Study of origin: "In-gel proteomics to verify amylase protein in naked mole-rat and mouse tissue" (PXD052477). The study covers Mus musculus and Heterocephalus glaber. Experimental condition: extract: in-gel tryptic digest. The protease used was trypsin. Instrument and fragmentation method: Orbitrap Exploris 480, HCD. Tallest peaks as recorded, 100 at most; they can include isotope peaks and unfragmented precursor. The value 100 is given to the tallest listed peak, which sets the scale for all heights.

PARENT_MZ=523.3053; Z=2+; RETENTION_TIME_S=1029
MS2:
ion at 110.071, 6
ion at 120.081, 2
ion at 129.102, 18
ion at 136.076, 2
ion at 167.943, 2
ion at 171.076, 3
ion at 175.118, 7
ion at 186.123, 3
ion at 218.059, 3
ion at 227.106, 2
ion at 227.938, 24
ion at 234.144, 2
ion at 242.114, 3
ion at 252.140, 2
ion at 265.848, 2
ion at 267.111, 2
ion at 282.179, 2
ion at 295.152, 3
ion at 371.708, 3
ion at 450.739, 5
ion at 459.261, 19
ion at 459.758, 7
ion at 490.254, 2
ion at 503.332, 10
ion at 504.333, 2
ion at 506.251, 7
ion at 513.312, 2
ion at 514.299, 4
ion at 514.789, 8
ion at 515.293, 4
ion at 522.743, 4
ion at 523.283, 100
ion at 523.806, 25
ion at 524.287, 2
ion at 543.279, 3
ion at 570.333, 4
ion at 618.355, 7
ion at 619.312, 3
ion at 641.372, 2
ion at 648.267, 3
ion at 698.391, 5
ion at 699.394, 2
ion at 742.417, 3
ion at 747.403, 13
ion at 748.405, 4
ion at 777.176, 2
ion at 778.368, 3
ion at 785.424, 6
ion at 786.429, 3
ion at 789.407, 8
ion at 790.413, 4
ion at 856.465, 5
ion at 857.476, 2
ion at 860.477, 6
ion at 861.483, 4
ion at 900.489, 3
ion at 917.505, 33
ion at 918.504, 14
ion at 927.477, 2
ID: KGIEDSLRK
Confidence: 0.99
Close rivals: none
Chemical formula: C44H80N14O15 | Bond coverage: 5 of 8 | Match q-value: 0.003 | Observed mass: 1044.596 Da | Residues the ladder does not order: S6-K9
Fragment matches: y1-H2O = 129.102, b2 = 186.123, b3-NH3 = 282.179, y8-NH3^2 = 450.739, y8^2 = 459.261, y4 = 503.332, y4 M+1 = 504.333, precursor-H2O^2 = 514.299, precursor-NH3^2 = 514.789, precursor-NH3^2 M+1 = 515.293, b5 = 543.279, y5 = 618.355, y6 = 747.403, y6 M+1 = 748.405, y7 = 860.477, y7 M+1 = 861.483, y8-NH3 = 900.489, y8 = 917.505, y8 M+1 = 918.504